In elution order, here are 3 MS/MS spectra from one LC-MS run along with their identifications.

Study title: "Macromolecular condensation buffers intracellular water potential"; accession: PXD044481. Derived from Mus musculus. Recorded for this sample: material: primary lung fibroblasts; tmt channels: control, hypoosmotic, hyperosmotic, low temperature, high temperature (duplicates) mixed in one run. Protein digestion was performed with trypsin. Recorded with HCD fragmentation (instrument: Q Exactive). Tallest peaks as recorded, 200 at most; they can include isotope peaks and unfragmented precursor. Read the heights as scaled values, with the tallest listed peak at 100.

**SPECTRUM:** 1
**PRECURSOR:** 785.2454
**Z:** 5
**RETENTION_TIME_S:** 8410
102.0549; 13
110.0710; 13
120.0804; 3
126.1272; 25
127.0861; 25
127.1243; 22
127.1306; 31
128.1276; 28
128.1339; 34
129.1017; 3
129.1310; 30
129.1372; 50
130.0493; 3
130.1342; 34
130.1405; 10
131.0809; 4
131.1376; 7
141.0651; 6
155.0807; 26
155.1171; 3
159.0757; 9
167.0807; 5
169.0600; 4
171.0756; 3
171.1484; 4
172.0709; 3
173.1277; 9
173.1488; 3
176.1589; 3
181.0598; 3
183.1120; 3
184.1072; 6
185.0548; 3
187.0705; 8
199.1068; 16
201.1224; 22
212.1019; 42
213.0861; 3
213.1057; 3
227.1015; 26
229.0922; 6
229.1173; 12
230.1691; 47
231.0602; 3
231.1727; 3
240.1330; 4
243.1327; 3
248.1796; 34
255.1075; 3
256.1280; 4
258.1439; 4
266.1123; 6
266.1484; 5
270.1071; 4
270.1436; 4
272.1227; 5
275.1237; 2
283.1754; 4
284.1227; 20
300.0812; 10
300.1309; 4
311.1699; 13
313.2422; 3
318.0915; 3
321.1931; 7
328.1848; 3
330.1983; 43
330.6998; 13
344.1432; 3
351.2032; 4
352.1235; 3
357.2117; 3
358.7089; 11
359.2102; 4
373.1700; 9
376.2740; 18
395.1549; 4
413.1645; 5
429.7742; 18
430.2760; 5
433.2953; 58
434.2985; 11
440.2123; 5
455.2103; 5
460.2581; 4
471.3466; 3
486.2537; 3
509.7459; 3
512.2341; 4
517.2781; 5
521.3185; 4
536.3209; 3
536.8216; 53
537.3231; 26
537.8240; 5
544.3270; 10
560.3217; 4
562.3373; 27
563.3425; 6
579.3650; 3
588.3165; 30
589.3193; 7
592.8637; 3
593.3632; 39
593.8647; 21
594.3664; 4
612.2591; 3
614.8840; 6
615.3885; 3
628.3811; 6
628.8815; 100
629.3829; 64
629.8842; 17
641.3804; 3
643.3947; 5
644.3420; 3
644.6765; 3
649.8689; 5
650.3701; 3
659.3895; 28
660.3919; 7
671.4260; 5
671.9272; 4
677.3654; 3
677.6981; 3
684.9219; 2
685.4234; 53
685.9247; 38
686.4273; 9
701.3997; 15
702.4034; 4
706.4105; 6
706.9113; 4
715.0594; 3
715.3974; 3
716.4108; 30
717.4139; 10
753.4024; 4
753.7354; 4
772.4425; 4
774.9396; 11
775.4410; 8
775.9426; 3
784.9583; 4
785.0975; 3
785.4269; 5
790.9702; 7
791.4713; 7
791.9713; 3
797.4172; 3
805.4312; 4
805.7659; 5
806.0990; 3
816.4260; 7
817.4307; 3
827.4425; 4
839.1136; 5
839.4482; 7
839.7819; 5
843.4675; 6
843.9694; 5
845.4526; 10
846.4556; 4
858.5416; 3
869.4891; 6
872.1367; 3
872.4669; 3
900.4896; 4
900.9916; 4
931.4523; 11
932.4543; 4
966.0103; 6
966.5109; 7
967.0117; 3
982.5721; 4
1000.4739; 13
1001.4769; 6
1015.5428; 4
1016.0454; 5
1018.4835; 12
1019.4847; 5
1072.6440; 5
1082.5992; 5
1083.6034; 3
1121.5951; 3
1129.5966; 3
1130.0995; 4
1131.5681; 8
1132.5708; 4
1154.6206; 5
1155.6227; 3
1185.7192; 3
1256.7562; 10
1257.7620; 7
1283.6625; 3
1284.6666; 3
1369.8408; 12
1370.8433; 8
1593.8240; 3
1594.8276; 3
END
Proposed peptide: [TMT6plex]-VK[TMT6plex]GDVDLALPNVEGDLK[TMT6plex]GPEIDIEGPEGK[TMT6plex] selected as M+2
Confidence: 0.90
Alternatives: none found
Formula: C163[13C]16H295N37[15N]4O55 | Cleavages seen: 12 of 28 | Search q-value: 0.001 | Neutral mass: 3921.191 Da (M+2 peak)
Marked peaks: 376.2740 y1 | 433.2953 y2 | 562.3373 y3 | 659.3895 y4 | 330.1983 y4^2+ | 716.4108 y5 | 358.7089 y5^2+ | 845.4526 y6 | 858.5416 b4 | 429.7742 b4^2+ | 1072.6440 b6 | 536.8216 b6^2+ | 1185.7192 b7 | 593.3632 b7^2+ | 1256.7562 b8 | 628.8815 b8^2+ | 1369.8408 b9 | 685.4234 b9^2+ | 790.9702 b11^2+ | 544.3270 y3-H2O | 641.3804 y4-H2O | 321.1931 y4-H2O^2+ | 827.4425 y6-H2O | 127.0861 internal GP-CO | 155.0807 internal GP | 159.0757 internal EG-CO | 169.0600 internal EG-H2O | 184.1072 internal PN-CO | 187.0705 internal EG | 199.1068 internal PE-CO | 201.1224 internal DL-CO | 212.1019 internal PN | 227.1015 internal PE | 229.1173 internal DL | 243.1327 internal EI | 266.1123 internal GPE-H2O | 272.1227 internal GDV | 284.1227 internal GPE | 311.1699 internal PNV | 328.1848 internal VDL | 413.1645 internal EGPE | 440.2123 internal PNVE | 455.2103 internal PEID | 471.3466 internal LK[TMT6plex] | 612.2591 internal PNVEGD | 629.3829 internal K[TMT6plex]GDV | 643.3947 internal GDLK[TMT6plex] | 102.0549 imm(E) | 230.1691 whole tag | 126.1272 tag reporter | 127.1243 tag reporter | 127.1306 tag reporter | 128.1276 tag reporter | 128.1339 tag reporter | 129.1310 tag reporter | 129.1372 tag reporter | 130.1342 tag reporter | 130.1405 tag reporter | 131.1376 tag reporter | 213.1057 internal PN iso1 | 231.1727 whole tag iso1 | 330.6998 y4^2+ iso1 | 359.2102 y5^2+ iso1 | 430.2760 b4^2+ iso1 | 434.2985 y2 iso1 | 537.3231 b6^2+ iso1 | 537.8240 b6^2+ iso2 | 563.3425 y3 iso1 | 593.8647 b7^2+ iso1 | 594.3664 b7^2+ iso2 | 660.3919 y4 iso1 | 685.9247 b9^2+ iso1 | 686.4273 b9^2+ iso2 | 717.4139 y5 iso1 | 791.4713 b11^2+ iso1 | 791.9713 b11^2+ iso2 | 846.4556 y6 iso1 | 1257.7620 b8 iso1 | 1370.8433 b9 iso1

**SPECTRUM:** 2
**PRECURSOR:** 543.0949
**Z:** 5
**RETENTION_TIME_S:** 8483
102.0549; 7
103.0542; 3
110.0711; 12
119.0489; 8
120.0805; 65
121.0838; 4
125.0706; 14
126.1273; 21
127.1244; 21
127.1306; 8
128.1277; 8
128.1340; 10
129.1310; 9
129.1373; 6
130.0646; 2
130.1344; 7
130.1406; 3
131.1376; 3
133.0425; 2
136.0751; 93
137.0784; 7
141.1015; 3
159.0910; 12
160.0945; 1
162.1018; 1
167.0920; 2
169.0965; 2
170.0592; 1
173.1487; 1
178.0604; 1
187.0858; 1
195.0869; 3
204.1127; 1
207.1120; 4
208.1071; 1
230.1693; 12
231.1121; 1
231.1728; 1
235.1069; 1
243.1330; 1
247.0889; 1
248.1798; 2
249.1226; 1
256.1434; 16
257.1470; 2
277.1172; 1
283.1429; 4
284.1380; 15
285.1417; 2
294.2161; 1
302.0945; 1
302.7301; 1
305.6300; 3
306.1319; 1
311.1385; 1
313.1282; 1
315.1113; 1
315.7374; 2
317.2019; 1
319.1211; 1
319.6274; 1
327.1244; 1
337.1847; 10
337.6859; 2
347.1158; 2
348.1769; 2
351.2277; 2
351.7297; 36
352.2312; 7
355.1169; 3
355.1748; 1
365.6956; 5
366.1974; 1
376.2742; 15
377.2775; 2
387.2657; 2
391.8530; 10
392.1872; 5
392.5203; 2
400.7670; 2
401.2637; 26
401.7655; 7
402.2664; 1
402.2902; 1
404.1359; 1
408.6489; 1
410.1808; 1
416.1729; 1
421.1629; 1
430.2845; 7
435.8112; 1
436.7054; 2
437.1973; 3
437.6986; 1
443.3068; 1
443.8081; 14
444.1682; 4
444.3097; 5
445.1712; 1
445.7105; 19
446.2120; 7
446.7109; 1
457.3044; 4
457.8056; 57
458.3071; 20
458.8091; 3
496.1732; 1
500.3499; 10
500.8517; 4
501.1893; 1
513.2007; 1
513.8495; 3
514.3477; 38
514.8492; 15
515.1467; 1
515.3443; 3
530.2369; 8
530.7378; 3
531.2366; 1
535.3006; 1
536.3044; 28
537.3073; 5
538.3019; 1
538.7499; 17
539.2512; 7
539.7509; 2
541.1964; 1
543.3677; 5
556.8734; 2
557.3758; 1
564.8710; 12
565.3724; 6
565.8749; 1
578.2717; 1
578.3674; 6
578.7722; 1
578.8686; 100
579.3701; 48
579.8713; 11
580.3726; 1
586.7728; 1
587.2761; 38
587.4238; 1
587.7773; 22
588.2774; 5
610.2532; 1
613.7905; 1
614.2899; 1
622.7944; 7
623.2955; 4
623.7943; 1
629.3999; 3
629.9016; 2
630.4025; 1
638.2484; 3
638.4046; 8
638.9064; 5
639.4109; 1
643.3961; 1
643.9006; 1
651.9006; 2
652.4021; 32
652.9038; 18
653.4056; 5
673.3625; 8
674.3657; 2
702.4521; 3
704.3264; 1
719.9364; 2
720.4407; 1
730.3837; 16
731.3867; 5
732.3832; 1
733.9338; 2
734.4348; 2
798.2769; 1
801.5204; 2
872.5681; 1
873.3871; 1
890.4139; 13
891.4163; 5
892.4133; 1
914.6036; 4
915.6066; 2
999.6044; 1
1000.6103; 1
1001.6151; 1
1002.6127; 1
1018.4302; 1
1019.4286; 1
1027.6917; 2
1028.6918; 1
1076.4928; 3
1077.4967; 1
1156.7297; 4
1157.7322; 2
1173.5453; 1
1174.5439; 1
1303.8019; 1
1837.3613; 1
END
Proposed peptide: [TMT6plex]-K[TMT6plex]DVLIEFYAPWC[Carbamidomethyl]GHC[Carbamidomethyl]K[TMT6plex] selected as M+1
Confidence: 0.99
Alternatives: none found
Formula: C117[13C]12H195N26[15N]3O30S2 | Cleavages seen: 15 of 15 | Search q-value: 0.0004 | Neutral mass: 2710.438 Da (M+1 peak)
Marked peaks: 376.2742 y1 | 536.3044 y2 | 673.3625 y3 | 337.1847 y3^2+ | 730.3837 y4 | 365.6956 y4^2+ | 890.4139 y5 | 445.7105 y5^2+ | 1076.4928 y6 | 538.7499 y6^2+ | 1173.5453 y7 | 587.2761 y7^2+ | 391.8530 y7^3+ | 622.7944 y8^2+ | 704.3264 y9^2+ | 587.4238 b1 | 294.2161 b1^2+ | 702.4521 b2 | 351.7297 b2^2+ | 801.5204 b3 | 401.2637 b3^2+ | 914.6036 b4 | 457.8056 b4^2+ | 1027.6917 b5 | 514.3477 b5^2+ | 1156.7297 b6 | 578.8686 b6^2+ | 1303.8019 b7 | 652.4021 b7^2+ | 733.9338 b8^2+ | 873.3871 y5-NH3 | 437.1973 y5-NH3^2+ | 530.2369 y6-NH3^2+ | 643.3961 b7-H2O^2+ | 141.1015 internal AP-CO | 167.0920 internal GH-CO | 169.0965 internal AP | 195.0869 internal GH | 207.1120 internal YA-CO | 235.1069 internal YA | 243.1330 internal IE | 249.1226 internal EF-CO | 256.1434 internal PW-CO | 277.1172 internal EF | 283.1429 internal FY-CO | 284.1380 internal PW | 311.1385 internal FY | 319.1211 internal WC[Carbamidomethyl]-CO | 347.1158 internal WC[Carbamidomethyl] | 355.1169 internal C[Carbamidomethyl]GH | 355.1748 internal APW | 404.1359 internal WC[Carbamidomethyl]G | 444.1682 internal PWC[Carbamidomethyl] | 501.1893 internal PWC[Carbamidomethyl]G | 515.1467 internal C[Carbamidomethyl]GHC[Carbamidomethyl] | 541.1964 internal WC[Carbamidomethyl]GH | 638.2484 internal PWC[Carbamidomethyl]GH | 798.2769 internal PWC[Carbamidomethyl]GHC[Carbamidomethyl] | 102.0549 imm(E) | 110.0711 imm(H) | 120.0805 imm(F) | 133.0425 imm(C(cam)) | 136.0751 imm(Y) | 159.0910 imm(W) | 230.1693 whole tag | 126.1273 tag reporter | 127.1244 tag reporter | 127.1306 tag reporter | 128.1277 tag reporter | 128.1340 tag reporter | 129.1310 tag reporter | 129.1373 tag reporter | 130.1344 tag reporter | 130.1406 tag reporter | 131.1376 tag reporter | 121.0838 imm(F) iso1 | 137.0784 imm(Y) iso1 | 160.0945 imm(W) iso1 | 231.1728 whole tag iso1 | 257.1470 internal PW-CO iso1 | 285.1417 internal PW iso1 | 337.6859 y3^2+ iso1 | 352.2312 b2^2+ iso1 | 366.1974 y4^2+ iso1 | 377.2775 y1 iso1 | 392.1872 y7^3+ iso1 | 392.5203 y7^3+ iso2 | 401.7655 b3^2+ iso1 | 402.2664 b3^2+ iso2 | 437.6986 y5-NH3^2+ iso1 | 445.1712 internal PWC[Carbamidomethyl] iso1 | 446.2120 y5^2+ iso1 | 446.7109 y5^2+ iso2 | 458.3071 b4^2+ iso1 | 458.8091 b4^2+ iso2 | 514.8492 b5^2+ iso1 | 530.7378 y6-NH3^2+ iso1 | 531.2366 y6-NH3^2+ iso2 | 537.3073 y2 iso1 | 539.2512 y6^2+ iso1 | 539.7509 y6^2+ iso2 | 579.3701 b6^2+ iso1 | 579.8713 b6^2+ iso2 | 580.3726 b6^2+ iso3 | 587.7773 y7^2+ iso1 | 588.2774 y7^2+ iso2 | 623.2955 y8^2+ iso1 | 623.7943 y8^2+ iso2 | 643.9006 b7-H2O^2+ iso1 | 652.9038 b7^2+ iso1 | 653.4056 b7^2+ iso2 | 674.3657 y3 iso1 | 731.3867 y4 iso1 | 734.4348 b8^2+ iso1 | 891.4163 y5 iso1 | 892.4133 y5 iso2 | 915.6066 b4 iso1 | 1028.6918 b5 iso1 | 1077.4967 y6 iso1 | 1157.7322 b6 iso1 | 1174.5439 y7 iso1

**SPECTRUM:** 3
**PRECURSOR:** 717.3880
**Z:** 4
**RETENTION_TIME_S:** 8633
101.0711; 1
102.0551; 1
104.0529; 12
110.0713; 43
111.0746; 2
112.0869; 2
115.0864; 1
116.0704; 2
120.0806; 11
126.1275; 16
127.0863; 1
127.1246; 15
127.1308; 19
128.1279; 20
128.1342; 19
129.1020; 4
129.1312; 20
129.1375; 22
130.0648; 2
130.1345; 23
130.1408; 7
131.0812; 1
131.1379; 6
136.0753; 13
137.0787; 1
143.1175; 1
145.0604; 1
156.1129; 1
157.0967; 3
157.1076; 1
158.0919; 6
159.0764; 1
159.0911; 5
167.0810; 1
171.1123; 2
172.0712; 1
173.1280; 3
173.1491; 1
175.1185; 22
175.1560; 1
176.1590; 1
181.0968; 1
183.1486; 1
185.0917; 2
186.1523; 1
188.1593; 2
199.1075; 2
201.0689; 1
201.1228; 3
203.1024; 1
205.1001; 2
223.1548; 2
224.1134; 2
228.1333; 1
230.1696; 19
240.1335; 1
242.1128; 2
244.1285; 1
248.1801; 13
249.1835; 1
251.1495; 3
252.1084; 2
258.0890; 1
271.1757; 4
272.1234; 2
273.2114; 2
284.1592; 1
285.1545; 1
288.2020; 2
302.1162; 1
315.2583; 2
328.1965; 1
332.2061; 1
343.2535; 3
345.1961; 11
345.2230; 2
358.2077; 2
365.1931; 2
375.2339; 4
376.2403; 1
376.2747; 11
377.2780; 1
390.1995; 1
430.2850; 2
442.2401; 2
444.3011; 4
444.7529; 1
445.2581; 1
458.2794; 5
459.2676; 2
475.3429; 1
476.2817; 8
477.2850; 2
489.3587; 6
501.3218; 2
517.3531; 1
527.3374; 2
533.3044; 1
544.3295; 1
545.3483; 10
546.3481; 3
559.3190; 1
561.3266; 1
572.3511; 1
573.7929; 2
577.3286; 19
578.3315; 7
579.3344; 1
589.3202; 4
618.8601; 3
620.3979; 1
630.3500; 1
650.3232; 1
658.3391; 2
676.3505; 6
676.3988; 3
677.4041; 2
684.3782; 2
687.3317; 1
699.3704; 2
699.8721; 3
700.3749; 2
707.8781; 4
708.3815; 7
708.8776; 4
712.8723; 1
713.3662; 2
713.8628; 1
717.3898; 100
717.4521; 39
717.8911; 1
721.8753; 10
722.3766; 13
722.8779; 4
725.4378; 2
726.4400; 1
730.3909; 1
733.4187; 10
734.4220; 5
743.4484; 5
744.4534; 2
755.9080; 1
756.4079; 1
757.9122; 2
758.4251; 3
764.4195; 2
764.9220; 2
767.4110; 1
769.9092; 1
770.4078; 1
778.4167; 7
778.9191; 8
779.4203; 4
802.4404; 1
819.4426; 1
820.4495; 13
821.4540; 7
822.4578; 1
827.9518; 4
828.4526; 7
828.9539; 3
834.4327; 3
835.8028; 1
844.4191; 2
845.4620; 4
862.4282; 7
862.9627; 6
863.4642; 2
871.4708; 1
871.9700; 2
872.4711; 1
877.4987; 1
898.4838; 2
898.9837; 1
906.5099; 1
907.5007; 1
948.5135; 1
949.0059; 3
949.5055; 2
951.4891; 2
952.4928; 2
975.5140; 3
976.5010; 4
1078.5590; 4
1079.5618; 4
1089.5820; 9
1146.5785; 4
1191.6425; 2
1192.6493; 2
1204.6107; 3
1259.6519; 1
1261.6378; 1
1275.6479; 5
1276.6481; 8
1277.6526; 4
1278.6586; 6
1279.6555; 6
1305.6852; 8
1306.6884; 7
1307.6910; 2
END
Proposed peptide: [TMT6plex]-LTTPTYGDLNHLVSATMSGVTTSLR selected as M+2
Confidence: 0.90
Alternatives: none found
Formula: C121[13C]4H207N32[15N]O41S | Cleavages seen: 21 of 24 | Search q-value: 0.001 | Neutral mass: 2865.523 Da (M+2 peak)
Marked peaks: 175.1185 y1 | 288.2020 y2 | 375.2339 y3 | 476.2817 y4 | 577.3286 y5 | 676.3988 y6 | 733.4187 y7 | 820.4495 y8 | 951.4891 y9 | 1261.6378 y24^2+ | 343.2535 b1 | 444.3011 b2 | 545.3483 b3 | 743.4484 b5 | 906.5099 b6 | 1078.5590 b8 | 1191.6425 b9 | 1305.6852 b10 | 721.8753 b11^2+ | 778.4167 b12^2+ | 827.9518 b13^2+ | 871.4708 b14^2+ | 157.1076 y1-H2O | 158.0919 y1-NH3 | 271.1757 y2-NH3 | 358.2077 y3-NH3 | 559.3190 y5-H2O | 802.4404 y8-H2O | 527.3374 b3-H2O | 725.4378 b5-H2O | 712.8723 b11-H2O^2+ | 713.3662 b11-NH3^2+ | 769.9092 b12-NH3^2+ | 819.4426 b13-NH3^2+ | 315.2583 a1 | 517.3531 a3 | 129.1020 internal GV-CO | 131.0812 internal SA-CO | 145.0604 internal SG | 157.0967 internal GV | 159.0764 internal SA | 171.1123 internal TP-CO | 173.1280 internal VT-CO | 181.0968 internal TP-H2O | 185.0917 internal TT-H2O | 199.1075 internal TP | 201.1228 internal VT | 203.1024 internal TT | 223.1548 internal HL-CO | 224.1134 internal NH-CO | 228.1333 internal LN | 244.1285 internal SGV | 251.1495 internal HL | 252.1084 internal NH | 365.1931 internal LNH | 104.0529 imm(M) | 110.0713 imm(H) | 112.0869 imm(R-NH3) | 136.0753 imm(Y) | 230.1696 whole tag | 126.1275 tag reporter | 127.1246 tag reporter | 127.1308 tag reporter | 128.1279 tag reporter | 128.1342 tag reporter | 129.1312 tag reporter | 129.1375 tag reporter | 130.1345 tag reporter | 130.1408 tag reporter | 131.1379 tag reporter | 111.0746 imm(H) iso1 | 137.0787 imm(Y) iso1 | 376.2403 y3 iso1 | 477.2850 y4 iso1 | 546.3481 b3 iso1 | 578.3315 y5 iso1 | 579.3344 y5 iso2 | 677.4041 y6 iso1 | 713.8628 b11-NH3^2+ iso1 | 722.3766 b11^2+ iso1 | 722.8779 b11^2+ iso2 | 726.4400 b5-H2O iso1 | 734.4220 y7 iso1 | 744.4534 b5 iso1 | 770.4078 b12-NH3^2+ iso1 | 778.9191 b12^2+ iso1 | 779.4203 b12^2+ iso2 | 821.4540 y8 iso1 | 822.4578 y8 iso2 | 828.4526 b13^2+ iso1 | 828.9539 b13^2+ iso2 | 871.9700 b14^2+ iso1 | 872.4711 b14^2+ iso2 | 952.4928 y9 iso1 | 1079.5618 b8 iso1 | 1192.6493 b9 iso1 | 1306.6884 b10 iso1 | 1307.6910 b10 iso2